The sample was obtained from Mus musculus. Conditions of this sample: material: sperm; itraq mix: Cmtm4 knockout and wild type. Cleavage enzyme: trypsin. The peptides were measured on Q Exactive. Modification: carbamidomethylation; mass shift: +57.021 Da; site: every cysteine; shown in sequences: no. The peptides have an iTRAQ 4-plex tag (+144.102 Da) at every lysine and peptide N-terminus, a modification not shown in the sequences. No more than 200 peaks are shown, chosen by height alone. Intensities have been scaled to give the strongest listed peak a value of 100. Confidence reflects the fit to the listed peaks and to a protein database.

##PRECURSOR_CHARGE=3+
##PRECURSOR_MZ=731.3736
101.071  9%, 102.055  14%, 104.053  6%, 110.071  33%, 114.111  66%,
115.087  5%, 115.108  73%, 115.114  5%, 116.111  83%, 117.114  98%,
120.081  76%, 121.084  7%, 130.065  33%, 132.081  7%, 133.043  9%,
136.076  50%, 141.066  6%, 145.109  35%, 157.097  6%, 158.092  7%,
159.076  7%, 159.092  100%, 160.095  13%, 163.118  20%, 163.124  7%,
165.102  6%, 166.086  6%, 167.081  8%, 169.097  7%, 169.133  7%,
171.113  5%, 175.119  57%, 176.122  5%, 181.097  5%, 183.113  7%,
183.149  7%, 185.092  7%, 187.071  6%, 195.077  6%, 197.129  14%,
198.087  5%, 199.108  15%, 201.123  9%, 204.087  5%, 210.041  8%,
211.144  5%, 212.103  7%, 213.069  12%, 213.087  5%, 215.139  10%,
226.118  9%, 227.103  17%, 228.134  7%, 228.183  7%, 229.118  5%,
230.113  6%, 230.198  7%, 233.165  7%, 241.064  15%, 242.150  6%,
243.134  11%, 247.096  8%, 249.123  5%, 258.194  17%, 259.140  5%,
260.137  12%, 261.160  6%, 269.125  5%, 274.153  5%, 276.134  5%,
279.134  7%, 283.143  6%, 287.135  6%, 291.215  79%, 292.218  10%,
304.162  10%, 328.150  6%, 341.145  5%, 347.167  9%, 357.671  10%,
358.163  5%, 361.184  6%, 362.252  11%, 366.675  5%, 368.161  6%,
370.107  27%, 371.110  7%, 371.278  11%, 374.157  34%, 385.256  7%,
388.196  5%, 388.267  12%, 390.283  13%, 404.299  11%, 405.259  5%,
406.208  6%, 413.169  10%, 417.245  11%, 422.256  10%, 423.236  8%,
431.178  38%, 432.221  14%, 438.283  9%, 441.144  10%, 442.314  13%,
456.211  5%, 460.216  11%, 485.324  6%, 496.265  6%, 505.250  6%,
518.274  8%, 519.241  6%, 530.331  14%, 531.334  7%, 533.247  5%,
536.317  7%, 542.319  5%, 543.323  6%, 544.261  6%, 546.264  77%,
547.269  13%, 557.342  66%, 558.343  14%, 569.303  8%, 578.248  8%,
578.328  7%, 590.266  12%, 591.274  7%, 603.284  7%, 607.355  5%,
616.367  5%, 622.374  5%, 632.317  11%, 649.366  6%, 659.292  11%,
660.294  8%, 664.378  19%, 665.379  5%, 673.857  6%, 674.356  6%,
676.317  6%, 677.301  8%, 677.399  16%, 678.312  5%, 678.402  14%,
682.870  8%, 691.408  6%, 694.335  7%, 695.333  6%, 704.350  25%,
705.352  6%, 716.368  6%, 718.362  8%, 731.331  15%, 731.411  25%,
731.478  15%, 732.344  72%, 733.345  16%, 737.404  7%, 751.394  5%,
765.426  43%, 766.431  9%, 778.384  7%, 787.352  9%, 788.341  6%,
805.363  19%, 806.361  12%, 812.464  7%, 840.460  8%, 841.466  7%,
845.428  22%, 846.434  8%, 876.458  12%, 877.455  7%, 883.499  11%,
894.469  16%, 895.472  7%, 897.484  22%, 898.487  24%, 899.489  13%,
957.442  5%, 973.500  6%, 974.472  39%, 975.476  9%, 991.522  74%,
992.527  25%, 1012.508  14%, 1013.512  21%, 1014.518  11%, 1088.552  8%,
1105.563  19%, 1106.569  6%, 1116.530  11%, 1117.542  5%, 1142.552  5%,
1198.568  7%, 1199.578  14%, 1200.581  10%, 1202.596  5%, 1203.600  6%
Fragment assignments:
| m/z | ion |
|---|---|
| 175.119 | y1 |
| 423.236 | y3 |
| 536.317 | y4 |
| 607.355 | y5 |
| 664.378 | y6 |
| 765.426 | y7 |
| 894.469 | y8 |
| 991.522 | y9 |
| 496.265 | y9²⁺ |
| 1105.563 | y10 |
| 260.137 | b1 |
| 361.184 | b2 |
| 432.221 | b3 |
| 546.264 | b4 |
| 845.428 | b6 |
| 974.472 | b7 |
| 158.092 | y1-NH3 |
| 259.140 | y2-NH3 |
| 406.208 | y3-NH3 |
| 876.458 | y8-H2O |
| 957.442 | b7-NH3 |
| 212.103 | TGA-H2O internal |
| 230.113 | TGA internal |
| 242.150 | GAI internal |
| 269.125 | TAN-H2O internal |
| 287.135 | TAN internal |
| 328.150 | PET internal |
| 341.145 | NPE internal |
| 456.211 | PETGA internal |
| 102.055 | imm(E) |
| 120.081 | imm(F) |
| 159.092 | imm(W) |
| 145.109 | whole tag |
| 114.111 | tag reporter |
| 115.108 | tag reporter |
| 115.114 | tag reporter |
| 116.111 | tag reporter |
| 117.114 | tag reporter |
| 121.084 | imm(F) iso1 |
| 160.095 | imm(W) iso1 |
| 176.122 | y1 iso1 |
| 547.269 | b4 iso1 |
| 665.379 | y6 iso1 |
| 766.431 | y7 iso1 |
| 846.434 | b6 iso1 |
| 877.455 | y8-H2O iso1 |
| 895.472 | y8 iso1 |
| 975.476 | b7 iso1 |
| 992.527 | y9 iso1 |
| 1106.569 | y10 iso1 |
Likeliest peptide: DTANWLEINPETGAIFTR
Certainty: 99%
Other possibilities: none
Molecular formula: C95[13C]3H150N25[15N]O31
Mass error: -1.9 ppm
Share of listed intensity explained: 41%
Bond coverage: 15 of 17
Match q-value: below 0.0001
Species: Mus musculus
Observed mass: 2191.099 Da
Order not fixed by the main ion series: W5-L6, F16-T17